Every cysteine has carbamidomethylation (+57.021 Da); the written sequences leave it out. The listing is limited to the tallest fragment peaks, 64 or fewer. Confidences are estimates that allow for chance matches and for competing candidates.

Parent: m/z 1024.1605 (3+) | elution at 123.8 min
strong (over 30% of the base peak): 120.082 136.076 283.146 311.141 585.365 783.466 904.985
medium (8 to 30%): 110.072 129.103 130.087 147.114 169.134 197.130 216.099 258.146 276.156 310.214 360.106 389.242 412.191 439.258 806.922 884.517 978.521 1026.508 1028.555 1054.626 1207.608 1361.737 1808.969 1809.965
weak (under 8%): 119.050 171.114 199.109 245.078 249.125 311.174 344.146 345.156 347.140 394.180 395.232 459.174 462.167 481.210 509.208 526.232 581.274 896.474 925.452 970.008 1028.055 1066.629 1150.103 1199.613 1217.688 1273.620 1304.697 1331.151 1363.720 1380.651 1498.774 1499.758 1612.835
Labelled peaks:
147.114: y_1 +K
276.156: y_2 +E
389.242: y_3 +L
585.365: y_5 +PV
783.466: y_7 +PT
884.517: y_8 +T
1054.626: y_10 +GL
1217.688: y_11 +Y
1361.737: y_13 +GS
1612.835: y_15 +NH
806.922: y_15++
1808.969: y_17 +PV
904.985: y_17++
978.521: y_18++ +F
1028.055: y_19++ +V
1150.103: y_21++ +DE
1207.608: y_22++ +D
311.141: b_2 +YF
412.191: b_3 +T
526.232: b_4 +N
129.103: y_1-H2O
130.087: y_1-NH3
258.146: y_2-H2O
896.474: y_17-NH3++
970.008: y_18-NH3++
394.180: b_3-H2O
509.208: b_4-NH3
283.146: a_2
169.134: int. PV-CO
171.114: int. GL
197.130: int. PV
199.109: int. TP
216.099: int. TN
245.078: int. DE
249.125: int. FT
310.214: int. PVL
311.174: int. PVN
344.146: int. DEV
347.140: int. TNM
360.106: int. DDE
395.232: int. PTPV
439.258: int. PVLE
459.174: int. DDEV
462.167: int. TNMD
110.072: imm(H)
120.082: imm(F)
136.076: imm(Y)
1028.555: y_19++ isotope
1809.965: y_17 isotope
Sequence: YFTNMDDEVFPVNHGSYGLTPTPVLEK
Probability: 0.99
Also possible: none close
Chemical formula: C140H204N32O44S; Precursor error: +5.4 ppm; Share of listed intensity explained: 90%; Protein's organism: Candida albicans; Neutral mass: 3069.460 Da

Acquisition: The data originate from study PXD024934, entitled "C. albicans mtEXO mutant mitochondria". Sample source (organism): Candida albicans. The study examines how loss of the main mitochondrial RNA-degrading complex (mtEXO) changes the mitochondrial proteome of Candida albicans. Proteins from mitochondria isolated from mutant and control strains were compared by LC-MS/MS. Recorded for this sample: material: isolated mitochondria; extract: FASP trypsin digest. The protease here was trypsin. How were the spectra acquired? On LTQ Orbitrap Elite, using HCD.